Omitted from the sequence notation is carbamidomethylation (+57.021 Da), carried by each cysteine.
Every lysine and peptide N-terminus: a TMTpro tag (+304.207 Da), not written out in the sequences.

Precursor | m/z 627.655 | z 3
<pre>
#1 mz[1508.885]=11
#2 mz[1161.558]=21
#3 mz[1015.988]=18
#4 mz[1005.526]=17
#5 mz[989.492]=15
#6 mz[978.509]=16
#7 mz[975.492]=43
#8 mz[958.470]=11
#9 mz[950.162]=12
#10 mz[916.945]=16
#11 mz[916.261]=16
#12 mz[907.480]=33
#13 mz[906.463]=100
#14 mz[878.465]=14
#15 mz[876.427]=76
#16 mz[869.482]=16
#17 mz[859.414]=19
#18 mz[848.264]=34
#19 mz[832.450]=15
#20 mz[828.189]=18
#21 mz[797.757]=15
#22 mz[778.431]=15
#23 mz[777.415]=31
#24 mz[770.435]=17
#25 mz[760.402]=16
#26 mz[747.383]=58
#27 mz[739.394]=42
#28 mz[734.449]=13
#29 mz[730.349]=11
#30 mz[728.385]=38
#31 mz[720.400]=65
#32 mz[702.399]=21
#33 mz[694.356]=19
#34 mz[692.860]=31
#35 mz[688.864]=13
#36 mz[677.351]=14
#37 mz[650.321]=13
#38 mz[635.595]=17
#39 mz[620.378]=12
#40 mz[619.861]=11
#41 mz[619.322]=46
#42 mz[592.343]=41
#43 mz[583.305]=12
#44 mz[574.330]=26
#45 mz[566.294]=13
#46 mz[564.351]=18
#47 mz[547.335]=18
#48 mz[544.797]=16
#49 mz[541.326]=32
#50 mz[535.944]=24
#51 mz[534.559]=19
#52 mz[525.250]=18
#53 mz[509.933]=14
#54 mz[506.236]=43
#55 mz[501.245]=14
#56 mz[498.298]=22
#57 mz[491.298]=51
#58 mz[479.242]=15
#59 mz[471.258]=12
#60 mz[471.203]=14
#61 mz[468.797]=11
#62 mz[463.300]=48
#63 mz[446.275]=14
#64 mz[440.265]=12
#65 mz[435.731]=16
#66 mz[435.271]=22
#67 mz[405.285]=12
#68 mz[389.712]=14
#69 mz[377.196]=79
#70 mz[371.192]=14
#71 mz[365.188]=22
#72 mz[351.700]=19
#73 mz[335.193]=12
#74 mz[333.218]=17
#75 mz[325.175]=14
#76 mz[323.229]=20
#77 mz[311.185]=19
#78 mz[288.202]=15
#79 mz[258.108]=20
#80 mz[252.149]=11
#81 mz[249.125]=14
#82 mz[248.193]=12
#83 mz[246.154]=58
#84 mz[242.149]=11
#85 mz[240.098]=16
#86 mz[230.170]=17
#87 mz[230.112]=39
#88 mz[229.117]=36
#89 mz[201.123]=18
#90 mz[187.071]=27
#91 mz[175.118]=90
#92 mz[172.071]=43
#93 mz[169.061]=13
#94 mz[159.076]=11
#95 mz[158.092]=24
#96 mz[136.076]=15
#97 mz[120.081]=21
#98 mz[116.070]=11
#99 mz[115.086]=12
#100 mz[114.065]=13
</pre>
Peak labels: 175.118 [y_1 +R] | 246.154 [y_2 +A] | 377.196 [y_3 +M] | 506.236 [y_4 +E] | 619.322 [y_5 +L] | 747.383 [y_6 +Q] | 876.427 [y_7 +E] | 975.492 [y_8 +V] | 1161.558 [y_10 +GE] | 491.298 [b_1 +W] | 592.343 [b_2 +T] | 720.400 [b_3 +Q] | 777.415 [b_4 +G] | 906.463 [b_5 +E] | 1005.526 [b_6 +V] | 158.092 [y_1-NH3] | 730.349 [y_6-NH3] | 365.188 [y_6-H2O++] | 859.414 [y_7-NH3] | 958.470 [y_8-NH3] | 479.242 [y_8-H2O++] | 574.330 [b_2-H2O] | 702.399 [b_3-H2O] | 760.402 [b_4-NH3] | 463.300 [a_1] | 564.351 [a_2] | 878.465 [a_5] | 159.076 [internal GE-CO] | 169.061 [internal GE-H2O] | 187.071 [internal GE] | 201.123 [internal EV-CO] | 229.117 [internal EV] | 230.112 [internal TQ] | 240.098 [internal EQ-H2O] | 242.149 [internal QL] | 258.108 [internal EQ] | 371.192 [internal EQL]
Ranked matches:
* WTQGEVEQLEMAR, 99%
Modifications: only the fixed ones; Formula: C75[13C]7H130N20[15N]2O26S; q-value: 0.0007; From protein: Protein KIBRA (WWC1, Q8IX03); Precursor neutral mass: 1879.943 Da

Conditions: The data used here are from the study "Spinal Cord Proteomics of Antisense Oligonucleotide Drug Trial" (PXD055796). Sample species: Homo sapiens. The protease here was trypsin. Instrument: Orbitrap Astral (fragmentation by HCD).